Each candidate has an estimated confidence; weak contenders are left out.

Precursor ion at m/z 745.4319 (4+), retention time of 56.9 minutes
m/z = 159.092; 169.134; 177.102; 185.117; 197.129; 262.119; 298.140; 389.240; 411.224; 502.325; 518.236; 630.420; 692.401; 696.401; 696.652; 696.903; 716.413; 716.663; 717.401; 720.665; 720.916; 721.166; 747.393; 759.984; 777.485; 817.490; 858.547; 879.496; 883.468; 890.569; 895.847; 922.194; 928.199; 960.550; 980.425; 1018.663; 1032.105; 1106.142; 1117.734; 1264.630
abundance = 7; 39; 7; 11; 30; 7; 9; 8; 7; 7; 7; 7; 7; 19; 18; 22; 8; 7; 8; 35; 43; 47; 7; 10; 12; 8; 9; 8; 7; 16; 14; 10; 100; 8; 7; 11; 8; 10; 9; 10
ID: VPPPIHQFSQTLDKTTAVKLFKLLEK - 99%
Modified residues: none; Elemental formula: C140H228N34O37; Precursor error: -0.7 ppm; Protein match: Large ribosomal subunit protein eL8 (RpL7A, P46223); Residues: 81-106; Measured neutral mass: 2977.698 Da; Order not fixed by the main ion series: P4-F8, S9-L12, K14-A17, L24-K26
Fragment assignments: 169.134 (a2+) | 197.129 (b2+) | 389.240 (y3+) | 502.325 (y4+) | 630.420 (y5+) | 696.401 (y24++++) | 696.652 (y24++++ 13C) | 696.903 (y24++++ 13C2) | 720.665 (y25++++) | 720.916 (y25++++ 13C) | 721.166 (y25++++ 13C2) | 759.984 (y13++) | 777.485 (y6+) | 817.490 (y14++) | 890.569 (y7+) | 895.847 (y23+++) | 928.199 (y24+++) | 960.550 (y25+++) | 1018.663 (y8+) | 1032.105 (y18++) | 1117.734 (y9+)

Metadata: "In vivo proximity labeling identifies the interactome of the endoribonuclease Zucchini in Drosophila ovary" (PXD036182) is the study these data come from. The origin of the sample is Drosophila melanogaster. Recorded for this sample: material: ovary; genotype: transgenic Zucchini-TurboID; treatment: bait: Zucchini-TurboID; extract: streptavidin-enriched biotinylated peptides. For digestion, trypsin was used. Instrument used: Orbitrap Eclipse. Fragmentation used: HCD.